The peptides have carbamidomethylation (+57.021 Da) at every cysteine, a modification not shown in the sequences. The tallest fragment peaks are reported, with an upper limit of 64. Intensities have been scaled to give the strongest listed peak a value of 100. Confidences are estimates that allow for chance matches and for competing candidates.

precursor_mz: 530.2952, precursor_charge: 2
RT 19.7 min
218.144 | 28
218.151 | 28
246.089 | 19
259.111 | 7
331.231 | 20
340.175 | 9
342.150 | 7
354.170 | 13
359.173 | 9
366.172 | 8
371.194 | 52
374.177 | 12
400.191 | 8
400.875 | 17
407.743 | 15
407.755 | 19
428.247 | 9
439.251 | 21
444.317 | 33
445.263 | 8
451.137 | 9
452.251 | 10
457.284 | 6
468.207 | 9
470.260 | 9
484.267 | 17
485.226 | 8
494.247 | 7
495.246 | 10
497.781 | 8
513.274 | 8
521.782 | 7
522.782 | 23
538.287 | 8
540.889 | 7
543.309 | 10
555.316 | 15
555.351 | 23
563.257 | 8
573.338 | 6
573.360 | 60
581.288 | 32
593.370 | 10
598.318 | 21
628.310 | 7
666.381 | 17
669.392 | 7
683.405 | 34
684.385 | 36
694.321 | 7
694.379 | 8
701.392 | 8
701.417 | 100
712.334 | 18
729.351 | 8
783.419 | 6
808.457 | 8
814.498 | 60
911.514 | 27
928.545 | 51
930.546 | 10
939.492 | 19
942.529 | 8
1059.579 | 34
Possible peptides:
1) MNLQELLAK, 99%
Mods: none; Calculated monoisotopic mass: 1058.5794 Da; Precursor error: -3.4 ppm; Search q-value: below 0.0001; Protein: Probable zinc transporter MSC2 (MSC2, Q03455); Location: 1-9; Taxon: Saccharomyces cerevisiae; Residues the ladder does not order: A8-K9
Peaks accounted for:
* 218.15 = y2
* 331.23 = y3
* 444.32 = y4
* 573.36 = y5
* 701.42 = y6
* 814.50 = y7
* 407.76 = y7²⁺
* 928.55 = y8
* 246.09 = b2
* 359.17 = b3
* 729.35 = b6
* 555.35 = y5-H2O
* 683.41 = y6-H2O
* 684.39 = y6-NH3
* 911.51 = y8-NH3
* 342.15 = b3-NH3
* 712.33 = b6-NH3
* 521.78 = precursor-NH3²⁺
* 1059.58 = precursor
* 371.19 = internal LQE

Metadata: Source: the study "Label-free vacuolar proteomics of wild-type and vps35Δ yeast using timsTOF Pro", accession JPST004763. Organism of origin: Saccharomyces cerevisiae. Experimental condition: strain: BY4741; material: isolated vacuoles; genotype: vps35 deletion; time: stationary phase. Cleaved with trypsin. The instrument was timsTOF Pro.